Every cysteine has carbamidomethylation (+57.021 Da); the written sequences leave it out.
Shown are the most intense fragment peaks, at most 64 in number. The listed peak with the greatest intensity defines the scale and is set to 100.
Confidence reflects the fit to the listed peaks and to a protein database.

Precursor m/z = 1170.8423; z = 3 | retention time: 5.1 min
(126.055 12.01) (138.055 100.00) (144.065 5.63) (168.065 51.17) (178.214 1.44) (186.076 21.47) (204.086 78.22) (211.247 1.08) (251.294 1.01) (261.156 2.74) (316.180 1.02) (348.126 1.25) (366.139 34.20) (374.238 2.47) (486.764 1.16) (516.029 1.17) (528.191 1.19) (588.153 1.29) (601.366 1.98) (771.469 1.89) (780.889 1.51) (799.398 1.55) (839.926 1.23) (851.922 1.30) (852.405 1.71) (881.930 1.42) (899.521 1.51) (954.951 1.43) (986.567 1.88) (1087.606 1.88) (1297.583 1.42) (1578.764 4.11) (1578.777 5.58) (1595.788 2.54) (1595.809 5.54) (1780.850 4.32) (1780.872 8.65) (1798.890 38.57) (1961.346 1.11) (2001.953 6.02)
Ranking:
1. EAGNHTSGAGLVQINK, glycosylated (about 1915 Da of glycan, composition uncertain): highly likely, 90%
Marked peaks:
(126.055 12.01)(unknown) (138.055 100.00)(HexNAc fragment oxonium) (144.065 5.63)(HexNAc fragment oxonium) (168.065 51.17)(HexNAc-2H2O oxonium) (178.214 1.44)(unknown) (186.076 21.47)(HexNAc-H2O oxonium) (204.086 78.22)(HexNAc oxonium) (211.247 1.08)(unknown) (251.294 1.01)(unknown) (261.156 2.74)(y2) (316.180 1.02)(unknown) (348.126 1.25)(unknown) (366.139 34.20)(HexHexNAc oxonium) (374.238 2.47)(y3) (486.764 1.16)(unknown) (516.029 1.17)(unknown) (528.191 1.19)(Hex2HexNAc oxonium) (588.153 1.29)(unknown) (601.366 1.98)(y5) (771.469 1.89)(y7) (780.889 1.51)(unknown) (799.398 1.55)(unknown) (839.926 1.23)(unknown) (851.922 1.30)(unknown) (852.405 1.71)(unknown) (881.930 1.42)(unknown) (899.521 1.51)(y9) (954.951 1.43)(unknown) (986.567 1.88)(y10) (1087.606 1.88)(y11) (1297.583 1.42)(unknown) (1578.764 4.11)(unknown) (1578.777 5.58)(unknown) (1595.788 2.54)(unknown) (1595.809 5.54)(Y0) (1780.850 4.32)(unknown) (1780.872 8.65)(unknown) (1798.890 38.57)(Y1) (1961.346 1.11)(unknown) (2001.953 6.02)(Y2)

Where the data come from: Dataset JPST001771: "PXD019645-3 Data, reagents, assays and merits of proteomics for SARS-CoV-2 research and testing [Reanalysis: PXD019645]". Conditions of this sample: material: cells. The proteins underwent trypsin digestion. Recorded on Orbitrap Fusion Lumos.